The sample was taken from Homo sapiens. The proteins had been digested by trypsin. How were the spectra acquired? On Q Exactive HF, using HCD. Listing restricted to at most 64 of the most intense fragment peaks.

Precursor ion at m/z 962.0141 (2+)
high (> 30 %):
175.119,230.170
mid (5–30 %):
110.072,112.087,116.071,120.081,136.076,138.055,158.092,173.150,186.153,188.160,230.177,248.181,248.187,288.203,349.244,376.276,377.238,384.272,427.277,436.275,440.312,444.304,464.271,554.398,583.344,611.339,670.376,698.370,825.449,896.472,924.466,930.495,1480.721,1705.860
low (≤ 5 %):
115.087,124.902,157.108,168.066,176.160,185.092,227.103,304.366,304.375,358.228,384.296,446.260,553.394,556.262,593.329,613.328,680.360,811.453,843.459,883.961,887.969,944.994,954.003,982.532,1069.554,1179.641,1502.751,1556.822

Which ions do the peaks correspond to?
y1 +R at 175.119, y3 +IR at 444.304, y10^2 at 613.328, b1 +[+229.1629]-F at 377.238, b2 +S at 464.271, b3 +F at 611.339, b4 +S at 698.370, b6 +PE at 924.466, y1-H2O at 157.108, y1-NH3 at 158.092, y3-NH3 at 427.277, y8-NH3 at 982.532, b2-H2O at 446.260, b3-H2O at 593.329, b4-H2O at 680.360, a1 at 349.244, a2 at 436.275, a3 at 583.344, a4 at 670.376, a6 at 896.472, int PTLED at 556.262, imm(R-NH3) at 112.087, imm(F) at 120.081, whole tag at 230.170

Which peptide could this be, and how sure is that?
[+229.1629]-FSFSPEPTLEDIRR (almost certain)

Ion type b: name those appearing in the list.
b1, b2, b3, b4 and b6.

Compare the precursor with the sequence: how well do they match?
Using the theoretical m/z of 962.0123, one obtains an error of +1.9 ppm.